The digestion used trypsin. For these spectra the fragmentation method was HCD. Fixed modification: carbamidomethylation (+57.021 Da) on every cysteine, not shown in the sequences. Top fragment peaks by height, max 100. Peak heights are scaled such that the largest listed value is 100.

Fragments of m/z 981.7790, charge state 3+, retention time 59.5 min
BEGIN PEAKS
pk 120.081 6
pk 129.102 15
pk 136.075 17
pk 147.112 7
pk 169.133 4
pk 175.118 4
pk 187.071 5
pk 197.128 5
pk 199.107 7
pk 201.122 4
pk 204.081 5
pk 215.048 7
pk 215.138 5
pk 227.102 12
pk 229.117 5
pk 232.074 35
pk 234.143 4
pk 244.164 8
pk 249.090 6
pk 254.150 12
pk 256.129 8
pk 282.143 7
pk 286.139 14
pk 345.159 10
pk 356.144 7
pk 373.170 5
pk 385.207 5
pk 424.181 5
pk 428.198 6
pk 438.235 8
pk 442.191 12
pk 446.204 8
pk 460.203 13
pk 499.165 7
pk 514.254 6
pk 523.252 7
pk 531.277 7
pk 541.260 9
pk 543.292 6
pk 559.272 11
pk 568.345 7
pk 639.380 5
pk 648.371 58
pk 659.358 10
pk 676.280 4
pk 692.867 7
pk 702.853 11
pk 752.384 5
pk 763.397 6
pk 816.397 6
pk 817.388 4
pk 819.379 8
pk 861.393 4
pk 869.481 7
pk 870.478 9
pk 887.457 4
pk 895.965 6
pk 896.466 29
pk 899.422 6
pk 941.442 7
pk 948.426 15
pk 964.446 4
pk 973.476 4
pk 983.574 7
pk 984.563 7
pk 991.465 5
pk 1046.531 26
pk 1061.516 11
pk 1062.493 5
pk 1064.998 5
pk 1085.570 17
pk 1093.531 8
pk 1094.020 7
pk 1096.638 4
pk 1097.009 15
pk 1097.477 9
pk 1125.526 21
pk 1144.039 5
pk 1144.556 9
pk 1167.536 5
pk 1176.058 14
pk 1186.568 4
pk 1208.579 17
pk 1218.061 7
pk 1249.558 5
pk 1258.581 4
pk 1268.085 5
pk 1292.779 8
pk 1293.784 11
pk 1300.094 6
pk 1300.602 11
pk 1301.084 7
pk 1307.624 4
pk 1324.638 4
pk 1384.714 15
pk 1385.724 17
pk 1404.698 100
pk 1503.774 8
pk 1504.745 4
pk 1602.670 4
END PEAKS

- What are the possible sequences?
  ACLTM(ox)TGPDVETGSEM(ox)GKPWDPLGFSK, probability 0.99

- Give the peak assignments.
  120.081,imm. F
129.102,y1-H2O
147.112,y1
204.081,a2
232.074,b2
234.143,y2
256.129,int(TGP)
345.159,b3
428.198,b4-H2O
438.235,y4
446.204,b4
648.371,y6
676.280,b6-H2O
763.397,y7
817.388,y15-H2O^2
941.442,y17^2
1046.531,y9
1097.009,y20^2
1125.526,y21^2
1144.039,y22-CH4SO^2
1167.536,y22-NH3^2
1176.058,y22^2
1249.558,y23^2
1268.085,y24-CH4SO^2
1300.094,y24^2
1300.602,y24^2 M+1

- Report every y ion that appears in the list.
  y1, y2, y4, y6, y7, y9, y17, y20, y21, y22, y23 and y24.